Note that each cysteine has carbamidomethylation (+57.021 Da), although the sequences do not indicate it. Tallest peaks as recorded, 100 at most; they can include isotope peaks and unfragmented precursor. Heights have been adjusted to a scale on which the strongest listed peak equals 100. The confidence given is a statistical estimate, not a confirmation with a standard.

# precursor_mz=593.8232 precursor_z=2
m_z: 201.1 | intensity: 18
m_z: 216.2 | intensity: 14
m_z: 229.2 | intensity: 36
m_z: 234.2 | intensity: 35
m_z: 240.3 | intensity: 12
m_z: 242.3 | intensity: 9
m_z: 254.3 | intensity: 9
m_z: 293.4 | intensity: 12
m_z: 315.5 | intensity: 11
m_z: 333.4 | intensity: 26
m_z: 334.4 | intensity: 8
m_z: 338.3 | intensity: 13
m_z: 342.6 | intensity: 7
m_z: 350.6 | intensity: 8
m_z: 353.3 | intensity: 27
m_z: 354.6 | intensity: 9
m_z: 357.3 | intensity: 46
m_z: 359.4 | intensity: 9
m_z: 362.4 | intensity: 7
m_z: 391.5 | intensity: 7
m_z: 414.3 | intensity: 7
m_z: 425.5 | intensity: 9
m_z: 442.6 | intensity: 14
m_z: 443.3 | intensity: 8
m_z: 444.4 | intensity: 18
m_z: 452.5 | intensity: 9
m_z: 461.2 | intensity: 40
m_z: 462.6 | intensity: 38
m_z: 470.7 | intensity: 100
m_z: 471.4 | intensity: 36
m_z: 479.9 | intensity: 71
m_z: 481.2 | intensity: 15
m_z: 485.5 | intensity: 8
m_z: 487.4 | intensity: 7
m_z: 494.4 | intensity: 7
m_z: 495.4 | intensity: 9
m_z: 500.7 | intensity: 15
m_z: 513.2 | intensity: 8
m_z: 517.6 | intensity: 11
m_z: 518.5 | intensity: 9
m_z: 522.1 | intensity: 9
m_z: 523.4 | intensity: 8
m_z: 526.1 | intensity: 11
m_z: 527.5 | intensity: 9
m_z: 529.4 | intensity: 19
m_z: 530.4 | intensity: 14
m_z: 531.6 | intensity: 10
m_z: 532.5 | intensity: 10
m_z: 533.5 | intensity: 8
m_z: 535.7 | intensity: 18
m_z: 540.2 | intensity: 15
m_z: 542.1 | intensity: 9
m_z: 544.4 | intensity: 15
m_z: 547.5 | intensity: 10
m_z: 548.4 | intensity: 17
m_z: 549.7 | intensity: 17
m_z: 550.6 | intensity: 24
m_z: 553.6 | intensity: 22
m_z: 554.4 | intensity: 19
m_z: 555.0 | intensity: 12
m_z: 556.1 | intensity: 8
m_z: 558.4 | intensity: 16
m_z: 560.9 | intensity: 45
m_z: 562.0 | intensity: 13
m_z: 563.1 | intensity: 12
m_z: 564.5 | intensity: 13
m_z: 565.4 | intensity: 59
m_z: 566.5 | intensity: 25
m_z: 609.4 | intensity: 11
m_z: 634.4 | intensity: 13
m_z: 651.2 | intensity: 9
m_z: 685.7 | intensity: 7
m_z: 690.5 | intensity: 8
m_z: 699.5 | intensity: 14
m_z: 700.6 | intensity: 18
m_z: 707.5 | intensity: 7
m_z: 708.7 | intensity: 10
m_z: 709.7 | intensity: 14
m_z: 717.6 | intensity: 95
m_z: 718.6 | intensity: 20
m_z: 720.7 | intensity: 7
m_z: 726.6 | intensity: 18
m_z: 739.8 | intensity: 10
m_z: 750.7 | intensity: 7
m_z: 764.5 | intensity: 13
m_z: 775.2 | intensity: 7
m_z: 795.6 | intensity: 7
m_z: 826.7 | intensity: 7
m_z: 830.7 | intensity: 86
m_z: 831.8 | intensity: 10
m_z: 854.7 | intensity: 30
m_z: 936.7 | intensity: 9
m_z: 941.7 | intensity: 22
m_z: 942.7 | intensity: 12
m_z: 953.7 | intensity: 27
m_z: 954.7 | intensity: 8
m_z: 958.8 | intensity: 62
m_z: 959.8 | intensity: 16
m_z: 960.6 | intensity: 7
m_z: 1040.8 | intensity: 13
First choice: VEQLQQQVSK
Certainty: high, 99%
Runners-up: none
Error: -3.0 ppm | Cleavages seen: 7 of 9 | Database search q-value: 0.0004 | Organism: Drosophila melanogaster | Observed mass: 1185.632 Da | Stretches of unproven order: V1-E2
Peak annotations:
229.2	b2
234.2	y2
333.4	y3
357.3	b3
359.4	y6++
444.4	y4-NH3
452.5	b4-H2O
479.9	y8++
700.6	y6-NH3
717.6	y6
718.6	y6 iso1
726.6	b6
826.7	a7
830.7	y7
831.8	y7 iso1
854.7	b7
941.7	y8-NH3
942.7	y8-NH3 iso1
953.7	b8
954.7	b8 iso1
958.8	y8
959.8	y8 iso1
1040.8	b9

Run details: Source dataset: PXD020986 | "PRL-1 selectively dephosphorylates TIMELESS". The biological material was derived from Drosophila melanogaster. Experimental condition: strain: S2; material: cells, immunoprecipitated gel band. Proteolytic enzyme: trypsin. For these measurements the instrument was LTQ Orbitrap Elite and fragmentation was done by CID. Fragment m/z values are accurate only to about 0.5.